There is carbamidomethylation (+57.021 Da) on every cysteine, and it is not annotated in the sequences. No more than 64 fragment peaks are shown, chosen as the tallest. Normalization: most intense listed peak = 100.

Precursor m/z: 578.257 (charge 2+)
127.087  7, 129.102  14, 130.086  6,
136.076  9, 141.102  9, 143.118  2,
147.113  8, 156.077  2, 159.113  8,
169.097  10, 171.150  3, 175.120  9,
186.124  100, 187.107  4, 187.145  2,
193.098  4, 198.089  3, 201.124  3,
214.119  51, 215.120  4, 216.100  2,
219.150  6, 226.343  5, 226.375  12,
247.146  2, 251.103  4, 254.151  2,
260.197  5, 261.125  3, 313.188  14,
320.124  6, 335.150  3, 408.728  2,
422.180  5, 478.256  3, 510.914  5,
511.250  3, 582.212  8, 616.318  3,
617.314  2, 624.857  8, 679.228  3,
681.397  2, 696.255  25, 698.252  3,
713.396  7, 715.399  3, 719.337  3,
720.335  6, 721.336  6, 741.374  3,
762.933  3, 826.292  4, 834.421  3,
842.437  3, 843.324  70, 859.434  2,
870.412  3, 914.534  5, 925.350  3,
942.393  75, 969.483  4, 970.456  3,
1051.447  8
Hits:
- NVVFNCSCR [99%]
Modifications: only the fixed ones
Formula: C46H74N16O15S2
Calculated mass: 1154.4961 Da
Share of listed intensity explained: 62%
Bond coverage: 7 of 8
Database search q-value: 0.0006
Species: Homo sapiens
Observed mass: 1154.499 Da
Order not shown by the fragments: N1-V2
What each peak is: y1 +R at 175.120, y2 +C at 335.150, y3 +S at 422.180, y4 +C at 582.212, y5 +N at 696.255, y6 +F at 843.324, y7 +V at 942.393, b2 +NV at 214.119, b3 +V at 313.188, y5-NH3 at 679.228, y6-NH3 at 826.292, a2 at 186.124, internal VF-CO at 219.150, internal VF at 247.146

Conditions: The material is from Homo sapiens. Conditions of this sample: strain: MCF7; material: cells; extract: pan-14-3-3 immunoprecipitation. The digestion used trypsin. Mass spectrometer: Orbitrap Exploris 480. Fragmentation method: HCD.